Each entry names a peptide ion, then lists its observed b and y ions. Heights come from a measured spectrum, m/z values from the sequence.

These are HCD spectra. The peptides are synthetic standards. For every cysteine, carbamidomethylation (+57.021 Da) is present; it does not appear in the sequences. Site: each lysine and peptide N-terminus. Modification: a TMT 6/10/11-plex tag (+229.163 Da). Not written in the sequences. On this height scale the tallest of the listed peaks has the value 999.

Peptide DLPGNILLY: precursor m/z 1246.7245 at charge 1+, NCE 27
345.197 [130] b1
458.281 [400] b2
555.334 [50] b3
612.355 [60] b4
726.398 [340] b5
789.451 [350] y7
839.482 [699] b6
902.535 [120] y8
952.567 [869] b7
1065.651 [999] b8

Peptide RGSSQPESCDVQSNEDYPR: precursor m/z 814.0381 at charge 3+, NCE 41
175.119 [270] y1
193.639 [30] b1++
272.172 [330] y2
309.182 [60] b4++
373.211 [360] b5++
386.271 [90] b1
421.738 [160] b6++
435.235 [999] y3
486.259 [400] b7++
529.775 [160] b8++
550.262 [160] y4
617.357 [190] b4
667.304 [959] b10++
679.305 [60] y5
716.838 [50] b11++
745.415 [410] b5
780.867 [60] b12++
793.348 [140] y6
880.380 [320] y7
971.511 [110] b7
1008.438 [200] y8
1058.543 [50] b8
1107.506 [110] y9
1222.533 [60] y10
1333.600 [100] b10
1469.596 [40] y12

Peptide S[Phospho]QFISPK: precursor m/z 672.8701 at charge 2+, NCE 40
376.276 [370] y1
397.169 [110] b1
473.328 [999] y2
525.227 [10] b2
560.361 [490] y3
672.296 [50] b3
673.445 [100] y4
785.380 [20] b4
820.513 [60] y5
948.572 [20] y6

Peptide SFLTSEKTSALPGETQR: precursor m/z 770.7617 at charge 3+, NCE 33
175.119 [266] y1
317.202 [133] b1
404.225 [266] y3
464.271 [133] b2
577.355 [133] b3
626.371 [266] b7++
676.895 [133] b8++
687.342 [466] y6
708.904 [266] y11++
720.411 [200] b9++
755.930 [666] b10++
765.434 [400] b5
773.425 [67] y12++
800.426 [133] y7
812.472 [999] b11++
816.941 [133] y13++
867.465 [200] y14++
871.463 [133] y8
924.007 [67] y15++
954.030 [266] b14++
958.495 [67] y9
997.541 [133] y16++
1059.543 [133] y10
1068.583 [133] b16++

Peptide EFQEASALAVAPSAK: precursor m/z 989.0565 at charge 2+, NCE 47
359.213 [999] b1
376.276 [410] y1
447.313 [150] y2
506.281 [440] b2
534.345 [90] y3
631.398 [290] y4
634.340 [380] b3
702.435 [80] y5
763.382 [410] b4
834.419 [220] b5
921.452 [240] b6
992.489 [130] b7
1105.573 [60] b8
1176.610 [20] b9